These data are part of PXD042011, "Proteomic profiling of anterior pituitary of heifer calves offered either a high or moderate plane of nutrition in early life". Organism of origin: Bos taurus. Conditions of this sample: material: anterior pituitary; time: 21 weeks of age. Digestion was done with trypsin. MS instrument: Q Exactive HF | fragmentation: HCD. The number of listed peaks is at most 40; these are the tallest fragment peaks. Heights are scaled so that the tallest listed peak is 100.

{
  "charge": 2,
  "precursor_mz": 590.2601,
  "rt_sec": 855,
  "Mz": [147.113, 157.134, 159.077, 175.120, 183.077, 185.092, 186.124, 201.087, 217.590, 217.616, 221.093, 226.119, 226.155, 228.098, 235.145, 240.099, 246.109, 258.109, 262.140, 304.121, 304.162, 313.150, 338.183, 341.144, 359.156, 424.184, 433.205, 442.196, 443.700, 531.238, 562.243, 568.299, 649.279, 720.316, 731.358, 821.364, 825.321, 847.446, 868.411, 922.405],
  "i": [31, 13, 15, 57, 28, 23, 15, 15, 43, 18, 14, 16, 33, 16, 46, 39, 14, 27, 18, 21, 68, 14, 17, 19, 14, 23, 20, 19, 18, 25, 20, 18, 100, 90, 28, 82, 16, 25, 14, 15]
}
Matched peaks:
* 175.120 = y(1)
* 304.162 = y(2)
* 433.205 = y(3)
* 562.243 = y(4)
* 649.279 = y(5)
* 720.316 = y(6)
* 821.364 = y(7)
* 922.405 = y(8)
* 201.087 = b(2)
* 258.109 = b(3)
* 359.156 = b(4)
* 531.238 = b(6)
* 183.077 = b(2)-H2O
* 240.099 = b(3)-H2O
* 341.144 = b(4)-H2O
* 442.196 = b(5)-H2O
* 159.077 = GT internal
* 228.098 = SGT-H2O internal
* 246.109 = SGT internal
Candidate sequences:
- (ac)-ASGTTASEEER (secure, 99%)
Modifications: acetylation on the N-terminus | Chemical formula: C45H74N14O23 | Precursor mass error: +0.4 ppm | Share of listed intensity explained: 59% | Bonds covered: 9 of 10 | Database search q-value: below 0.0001 | From protein: cAMP-dependent protein kinase type I-alpha regulatory subunit (PRKAR1A, P00514) | Position in protein: 2-12 | Neutral mass: 1178.506 Da